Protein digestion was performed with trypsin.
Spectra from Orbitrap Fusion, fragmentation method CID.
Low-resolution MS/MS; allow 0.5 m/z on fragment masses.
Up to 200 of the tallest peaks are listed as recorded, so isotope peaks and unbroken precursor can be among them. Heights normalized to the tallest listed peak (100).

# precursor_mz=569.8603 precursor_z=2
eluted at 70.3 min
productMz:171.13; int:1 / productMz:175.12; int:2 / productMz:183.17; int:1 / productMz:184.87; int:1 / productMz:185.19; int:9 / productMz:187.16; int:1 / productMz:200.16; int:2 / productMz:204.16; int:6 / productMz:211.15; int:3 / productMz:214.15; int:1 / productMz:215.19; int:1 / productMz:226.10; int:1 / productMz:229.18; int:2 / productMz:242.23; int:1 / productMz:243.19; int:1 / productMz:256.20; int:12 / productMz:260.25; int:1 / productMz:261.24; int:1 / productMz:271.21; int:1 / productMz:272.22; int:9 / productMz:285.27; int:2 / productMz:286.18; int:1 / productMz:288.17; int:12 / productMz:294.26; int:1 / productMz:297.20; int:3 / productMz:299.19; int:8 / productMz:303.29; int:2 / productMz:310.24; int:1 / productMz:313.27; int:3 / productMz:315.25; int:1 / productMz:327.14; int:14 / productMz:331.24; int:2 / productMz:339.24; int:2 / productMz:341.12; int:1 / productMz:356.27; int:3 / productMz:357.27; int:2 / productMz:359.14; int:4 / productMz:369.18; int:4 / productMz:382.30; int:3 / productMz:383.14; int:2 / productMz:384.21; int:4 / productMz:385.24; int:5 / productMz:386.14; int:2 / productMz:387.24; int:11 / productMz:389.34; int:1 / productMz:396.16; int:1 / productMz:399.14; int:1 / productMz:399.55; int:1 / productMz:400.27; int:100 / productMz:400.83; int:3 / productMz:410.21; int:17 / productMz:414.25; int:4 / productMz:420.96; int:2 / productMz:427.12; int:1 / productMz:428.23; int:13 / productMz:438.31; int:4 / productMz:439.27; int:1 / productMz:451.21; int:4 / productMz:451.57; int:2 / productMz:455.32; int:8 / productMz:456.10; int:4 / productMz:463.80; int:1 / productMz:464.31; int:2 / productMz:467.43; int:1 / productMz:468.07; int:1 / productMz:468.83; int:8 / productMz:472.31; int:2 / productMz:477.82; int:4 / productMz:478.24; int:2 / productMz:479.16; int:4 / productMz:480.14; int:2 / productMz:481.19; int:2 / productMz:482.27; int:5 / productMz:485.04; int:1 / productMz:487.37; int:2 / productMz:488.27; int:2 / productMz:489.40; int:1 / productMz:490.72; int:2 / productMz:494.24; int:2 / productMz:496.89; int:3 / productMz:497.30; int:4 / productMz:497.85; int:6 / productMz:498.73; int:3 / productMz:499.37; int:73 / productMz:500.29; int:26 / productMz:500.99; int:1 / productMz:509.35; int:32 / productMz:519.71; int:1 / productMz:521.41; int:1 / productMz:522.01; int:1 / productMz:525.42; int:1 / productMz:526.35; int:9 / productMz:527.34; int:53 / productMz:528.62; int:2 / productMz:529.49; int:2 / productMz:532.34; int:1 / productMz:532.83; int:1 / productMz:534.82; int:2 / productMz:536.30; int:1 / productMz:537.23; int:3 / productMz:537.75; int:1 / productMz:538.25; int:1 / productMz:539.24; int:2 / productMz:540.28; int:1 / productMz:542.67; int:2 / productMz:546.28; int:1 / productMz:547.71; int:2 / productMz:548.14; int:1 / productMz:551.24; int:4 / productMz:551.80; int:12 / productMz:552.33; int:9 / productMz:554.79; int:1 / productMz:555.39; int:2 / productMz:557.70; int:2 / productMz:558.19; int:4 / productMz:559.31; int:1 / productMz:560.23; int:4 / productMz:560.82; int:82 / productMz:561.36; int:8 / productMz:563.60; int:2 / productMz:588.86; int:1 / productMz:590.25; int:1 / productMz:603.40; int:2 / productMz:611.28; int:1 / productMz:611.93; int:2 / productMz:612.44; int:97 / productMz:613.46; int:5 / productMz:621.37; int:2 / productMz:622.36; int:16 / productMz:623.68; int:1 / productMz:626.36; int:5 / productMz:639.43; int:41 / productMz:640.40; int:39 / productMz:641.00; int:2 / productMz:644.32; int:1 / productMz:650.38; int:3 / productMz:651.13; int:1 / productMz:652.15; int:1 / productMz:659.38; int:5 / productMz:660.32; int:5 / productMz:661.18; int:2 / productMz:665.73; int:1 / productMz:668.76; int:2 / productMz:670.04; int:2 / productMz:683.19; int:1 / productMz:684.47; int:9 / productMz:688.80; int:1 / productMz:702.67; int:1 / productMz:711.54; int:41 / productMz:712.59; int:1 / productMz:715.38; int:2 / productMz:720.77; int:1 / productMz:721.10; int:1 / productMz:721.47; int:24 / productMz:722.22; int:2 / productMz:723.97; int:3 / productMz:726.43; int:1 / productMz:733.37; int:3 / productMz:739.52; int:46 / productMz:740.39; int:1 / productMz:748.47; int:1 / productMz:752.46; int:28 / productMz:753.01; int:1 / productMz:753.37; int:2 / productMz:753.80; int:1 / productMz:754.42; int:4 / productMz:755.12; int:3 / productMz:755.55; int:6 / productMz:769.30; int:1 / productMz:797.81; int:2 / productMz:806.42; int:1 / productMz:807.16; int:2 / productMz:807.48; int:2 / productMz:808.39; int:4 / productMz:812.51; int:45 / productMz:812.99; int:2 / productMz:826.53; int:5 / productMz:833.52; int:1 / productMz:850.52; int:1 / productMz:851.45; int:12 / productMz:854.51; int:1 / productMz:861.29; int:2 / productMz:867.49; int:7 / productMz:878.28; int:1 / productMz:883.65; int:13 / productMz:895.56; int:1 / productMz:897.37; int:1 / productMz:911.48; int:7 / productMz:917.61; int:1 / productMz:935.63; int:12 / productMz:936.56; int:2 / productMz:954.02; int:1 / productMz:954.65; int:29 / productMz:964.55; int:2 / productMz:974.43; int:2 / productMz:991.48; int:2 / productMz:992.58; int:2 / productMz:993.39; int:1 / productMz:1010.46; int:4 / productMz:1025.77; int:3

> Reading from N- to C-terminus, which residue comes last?
Lysine, K.

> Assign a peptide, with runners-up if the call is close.
IAAATVLVPVGK
Assignment confidence: near certain, 99%

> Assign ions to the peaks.
400.27 y4
612.44 y6
560.82 p-18^2+
499.37 y5
527.34 b6
739.52 b8
812.51 y8
711.54 y7
509.35 b6-18
954.65 y10
500.29 y5 isotope
721.47 b8-18
410.21 b5-18
622.36 b7-18
327.14 b4
428.23 b5
883.65 y9
256.20 b3
935.63 b10
185.19 b2
299.19 a4
468.83 y10-18^2+
204.16 y2
613.46 y6 isotope
382.30 y4-18
1025.77 y11
936.56 b10 isotope
740.39 b8 isotope
712.59 y7 isotope

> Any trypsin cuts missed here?
Missed sites: 0.

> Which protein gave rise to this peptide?
Uncharacterized protein (AB1Y20_012889, A0AB34IJP6), residues 243 to 254.

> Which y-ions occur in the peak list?
y2, y4, y5, y6, y7, y8, y9, y10 and y11.